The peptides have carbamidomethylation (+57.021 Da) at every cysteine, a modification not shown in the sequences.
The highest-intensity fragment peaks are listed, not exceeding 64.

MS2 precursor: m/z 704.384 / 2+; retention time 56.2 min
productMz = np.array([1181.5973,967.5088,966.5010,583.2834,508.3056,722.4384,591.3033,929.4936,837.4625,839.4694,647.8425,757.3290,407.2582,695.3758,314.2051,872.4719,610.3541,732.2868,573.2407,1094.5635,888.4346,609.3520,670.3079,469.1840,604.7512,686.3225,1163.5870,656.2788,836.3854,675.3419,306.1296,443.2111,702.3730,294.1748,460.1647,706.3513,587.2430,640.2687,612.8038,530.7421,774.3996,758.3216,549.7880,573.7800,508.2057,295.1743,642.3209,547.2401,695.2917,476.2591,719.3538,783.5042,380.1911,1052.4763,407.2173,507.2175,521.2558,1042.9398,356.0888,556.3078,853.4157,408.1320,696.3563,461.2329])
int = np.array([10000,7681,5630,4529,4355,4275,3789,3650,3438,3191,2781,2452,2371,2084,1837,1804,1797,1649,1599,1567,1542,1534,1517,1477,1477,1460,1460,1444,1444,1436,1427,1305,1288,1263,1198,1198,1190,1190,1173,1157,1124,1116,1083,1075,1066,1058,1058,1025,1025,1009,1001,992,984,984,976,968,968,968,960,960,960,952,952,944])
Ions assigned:
- y_2, 294.1748
- b_3, 314.2051
- y_3, 407.2582
- internal SQED, 460.1647
- y_4, 508.3056
- y_10²⁺, 591.3033
- y_5, 609.3520
- y_11²⁺, 647.8425
- b_6, 686.3225
- p-H2O²⁺, 695.3758
- y_6, 722.4384
- y_7, 837.4625
- y_8, 966.5010
- y_9, 1094.5635
- y_10-H2O, 1163.5870
- y_10, 1181.5973
Proposed sequence: ILSQEDITTIFK
Probability: 99%
Calculated monoisotopic mass: 1406.7657 Da
Backbone bonds with an ion: 10 of 11
Specificity: one end was not made by the enzyme
Order taken from the database: F11-K12

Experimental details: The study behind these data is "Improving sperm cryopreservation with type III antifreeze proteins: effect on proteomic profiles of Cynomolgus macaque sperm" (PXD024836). Conditions of this sample: organism: Macaca fascicularis; material: sperm. Digestion was done with trypsin. Instrument used: timsTOF Pro.